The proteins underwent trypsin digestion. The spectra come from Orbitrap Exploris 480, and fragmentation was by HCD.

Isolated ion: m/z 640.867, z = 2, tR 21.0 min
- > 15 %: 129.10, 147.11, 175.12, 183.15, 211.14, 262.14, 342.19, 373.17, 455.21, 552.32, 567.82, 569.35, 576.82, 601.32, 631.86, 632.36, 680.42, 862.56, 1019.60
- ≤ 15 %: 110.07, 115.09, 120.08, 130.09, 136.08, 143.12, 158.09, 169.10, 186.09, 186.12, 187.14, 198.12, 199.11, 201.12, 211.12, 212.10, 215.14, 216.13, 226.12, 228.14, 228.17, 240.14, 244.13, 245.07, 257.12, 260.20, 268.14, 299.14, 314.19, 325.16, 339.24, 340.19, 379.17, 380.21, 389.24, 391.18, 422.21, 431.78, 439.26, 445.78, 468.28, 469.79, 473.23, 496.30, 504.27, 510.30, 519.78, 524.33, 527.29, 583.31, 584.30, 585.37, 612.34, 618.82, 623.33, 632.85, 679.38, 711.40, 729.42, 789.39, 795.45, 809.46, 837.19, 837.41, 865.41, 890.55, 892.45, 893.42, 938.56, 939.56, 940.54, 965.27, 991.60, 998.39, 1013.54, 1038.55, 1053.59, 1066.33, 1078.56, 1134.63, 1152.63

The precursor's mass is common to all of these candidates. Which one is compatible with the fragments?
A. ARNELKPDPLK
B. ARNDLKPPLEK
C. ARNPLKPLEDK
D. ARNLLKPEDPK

The answer is ARNPLKPLEDK, option C. Count the b and y ions that match: 10 for A, 10 for B, 18 for C and 8 for D.

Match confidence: 0.99
Annotation: 129.10 = y1-H2O | 130.09 = y1-NH3 | 147.11 = y1 | 183.15 = int. PL-CO | 211.12 = b2-NH3 | 211.14 = int. PL | 212.10 = int. NP | 228.14 = b2 | 244.13 = y2-H2O | 245.07 = int. ED | 262.14 = y2 | 314.19 = a3 | 325.16 = b3-NH3 | 339.24 = int. PLK | 340.19 = int. PLE | 342.19 = b3 | 373.17 = y3-H2O | 389.24 = b7^2 | 391.18 = y3 | 422.21 = b4-NH3 | 445.78 = b8^2 | 455.21 = int. PLED | 468.28 = int. KPLE | 504.27 = y4 | 510.30 = b9^2 | 524.33 = a5 | 552.32 = b5 | 567.82 = b10^2 | 583.31 = y5-H2O | 601.32 = y5 | 631.86 = precursor-H2O^2 | 632.36 = precursor-H2O^2 M+1 | 680.42 = b6 | 711.40 = y6-H2O | 729.42 = y6 | 862.56 = a8 | 890.55 = b8 | 991.60 = a9 | 1019.60 = b9 | 1053.59 = y9 | 1134.63 = b10